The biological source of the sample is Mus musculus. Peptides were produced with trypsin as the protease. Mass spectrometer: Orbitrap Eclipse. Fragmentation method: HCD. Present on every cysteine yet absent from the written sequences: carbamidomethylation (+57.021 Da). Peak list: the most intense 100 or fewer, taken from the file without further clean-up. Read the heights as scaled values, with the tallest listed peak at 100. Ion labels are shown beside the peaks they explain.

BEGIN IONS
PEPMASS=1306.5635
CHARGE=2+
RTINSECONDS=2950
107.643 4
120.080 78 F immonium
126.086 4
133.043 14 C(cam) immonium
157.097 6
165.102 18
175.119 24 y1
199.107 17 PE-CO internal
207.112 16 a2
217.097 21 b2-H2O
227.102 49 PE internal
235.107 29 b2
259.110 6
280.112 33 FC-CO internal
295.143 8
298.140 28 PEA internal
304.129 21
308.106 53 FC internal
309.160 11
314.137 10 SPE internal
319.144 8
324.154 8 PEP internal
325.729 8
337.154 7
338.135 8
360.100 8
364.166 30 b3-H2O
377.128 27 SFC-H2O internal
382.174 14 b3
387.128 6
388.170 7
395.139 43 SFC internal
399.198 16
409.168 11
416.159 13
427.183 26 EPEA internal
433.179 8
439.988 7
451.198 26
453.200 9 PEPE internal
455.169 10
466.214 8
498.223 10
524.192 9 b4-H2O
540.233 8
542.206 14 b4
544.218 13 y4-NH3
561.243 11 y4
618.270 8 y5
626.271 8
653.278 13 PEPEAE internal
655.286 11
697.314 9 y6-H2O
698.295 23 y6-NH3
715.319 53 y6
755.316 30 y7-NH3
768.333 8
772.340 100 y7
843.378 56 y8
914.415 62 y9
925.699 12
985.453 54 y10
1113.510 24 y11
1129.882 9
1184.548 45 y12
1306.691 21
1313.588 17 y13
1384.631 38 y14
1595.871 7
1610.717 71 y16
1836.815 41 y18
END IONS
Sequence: FSFCFSPEPEAEAQAAAGPGPCER (firm, 99%)
Modifications: only the fixed ones
Theoretical neutral mass: 2611.1108 Da
Precursor error: +0.6 ppm
Backbone bonds with an ion: 17 of 23
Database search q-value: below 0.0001
Protein match: Sequestosome-1 (Sqstm1, Q64337)
Protein's organism: Mus musculus
Order taken from the database: F1-S2, F5-S6, P7-E8, P9-E10, P21-E23